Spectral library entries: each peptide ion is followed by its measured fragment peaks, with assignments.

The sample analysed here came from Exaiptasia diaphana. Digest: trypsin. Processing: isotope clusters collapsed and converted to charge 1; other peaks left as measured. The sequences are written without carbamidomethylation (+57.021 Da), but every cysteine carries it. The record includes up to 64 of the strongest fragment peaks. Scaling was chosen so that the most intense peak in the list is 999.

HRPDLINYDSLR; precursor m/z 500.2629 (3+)
100.400	18	?
103.147	19	?
105.190	22	?
112.050	37	?
115.400	19	?
117.239	20	?
122.580	20	?
126.031	23	?
126.601	19	?
127.475	24	?
129.102	104	?
136.075	130	Imm-Y
163.612	26	?
175.119	139	y1
203.086	293	?
294.166	51	b2
296.172	35	?
366.711	51	b6++
375.235	267	y3
444.667	30	?
445.821	77	?
460.812	33	?
463.830	34	?
464.837	166	?
466.941	62	?
490.260	268	y4
503.329	38	?
506.247	781	b4
592.133	37	?
618.356	107	?
619.330	999	b5
653.327	344	y5
704.421	262	a6
731.442	37	?
732.414	197	b6
750.340	57	y6-NH3
766.352	61	?
767.367	684	y6
778.335	127	?
846.456	401	b7
P(correct): 99%